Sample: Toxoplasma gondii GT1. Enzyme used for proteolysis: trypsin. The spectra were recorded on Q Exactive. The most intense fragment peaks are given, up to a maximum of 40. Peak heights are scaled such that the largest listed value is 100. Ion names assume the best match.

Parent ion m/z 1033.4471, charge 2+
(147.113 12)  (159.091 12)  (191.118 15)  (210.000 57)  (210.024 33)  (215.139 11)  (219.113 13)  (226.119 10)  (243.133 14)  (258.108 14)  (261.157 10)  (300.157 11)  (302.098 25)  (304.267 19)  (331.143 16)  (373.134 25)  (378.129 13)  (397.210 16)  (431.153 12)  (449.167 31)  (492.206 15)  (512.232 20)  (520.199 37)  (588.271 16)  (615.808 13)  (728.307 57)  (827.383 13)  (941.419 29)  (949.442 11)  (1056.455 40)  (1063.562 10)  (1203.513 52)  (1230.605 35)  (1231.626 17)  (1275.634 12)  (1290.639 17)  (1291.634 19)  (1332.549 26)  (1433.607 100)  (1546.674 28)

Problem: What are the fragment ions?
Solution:
147.113,y1 +K
397.210,y3 +SY
512.232,y4 +D
728.307,y6 +SE
827.383,y7 +V
941.419,y8 +N
1056.455,y9 +D
1203.513,y10 +F
1332.549,y11 +E
1433.607,y12 +T
1546.674,y13 +I
219.113,b2 +AF
449.167,b4 +DD
520.199,b5 +A
431.153,b4-18
191.118,a2
492.206,a5
215.139,IT internal
300.157,DAI internal
302.098,DDA internal
378.129,FDD internal

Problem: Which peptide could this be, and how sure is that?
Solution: AFDDAITEFDNVSEDSYK
Est. probability: 0.99
Other possibilities: none close